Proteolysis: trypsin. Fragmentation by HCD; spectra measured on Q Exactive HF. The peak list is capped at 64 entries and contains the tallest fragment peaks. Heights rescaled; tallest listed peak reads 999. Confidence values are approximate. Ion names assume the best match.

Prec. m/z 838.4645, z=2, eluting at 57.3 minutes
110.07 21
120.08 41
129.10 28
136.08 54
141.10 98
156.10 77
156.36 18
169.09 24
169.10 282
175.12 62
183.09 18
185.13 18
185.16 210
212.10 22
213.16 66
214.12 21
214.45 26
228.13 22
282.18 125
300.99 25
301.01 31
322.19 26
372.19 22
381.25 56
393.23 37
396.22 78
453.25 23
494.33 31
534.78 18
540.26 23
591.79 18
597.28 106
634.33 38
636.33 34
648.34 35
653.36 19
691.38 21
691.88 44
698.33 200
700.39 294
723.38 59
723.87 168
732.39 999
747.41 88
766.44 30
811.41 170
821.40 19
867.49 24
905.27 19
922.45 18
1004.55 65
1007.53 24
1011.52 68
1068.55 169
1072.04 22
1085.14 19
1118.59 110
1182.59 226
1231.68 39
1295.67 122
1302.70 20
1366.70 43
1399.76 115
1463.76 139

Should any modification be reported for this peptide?
Yes, the following: lactylation on K8 and oxidation on M12.

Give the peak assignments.
120.08 immonium F
141.10 int. PA-CO
169.10 int. PA
175.12 y1
185.13 int. AL
185.16 a2
213.16 b2
228.13 int. LN
282.18 int. IPA
322.19 y2
372.19 int. NGK(+72.02)
381.25 b4
393.23 y3
396.22 int. PALN
453.25 int. PALNG
494.33 b5
534.78 y9++
540.26 y4
597.28 y5
634.33 y6-CH4SO
648.34 y11++
653.36 int. PALNGK(+72.02)
698.33 y6
700.39 y13-CH4SO++
723.38 y13-H2O++
723.87 y13-NH3++
732.39 y13++
747.41 y7-CH4SO
811.41 y7
1004.55 y9-CH4SO
1011.52 y8
1068.55 y9
1118.59 y10-CH4SO
1182.59 y10
1231.68 y11-CH4SO
1295.67 y11
1366.70 y12
1399.76 y13-CH4SO
1463.76 y13

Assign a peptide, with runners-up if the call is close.
VIPALNGK(+72.02)LTGM(+15.99)AFR (90%)

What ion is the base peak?
m/z 732.39, ion y13++, the last 13 residues (PALNGKLTGMAFR), charge 2+.

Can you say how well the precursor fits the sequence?
We calculate m/z 838.4636, so the error is +1.0 ppm.

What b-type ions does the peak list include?
b2, b4 and b5.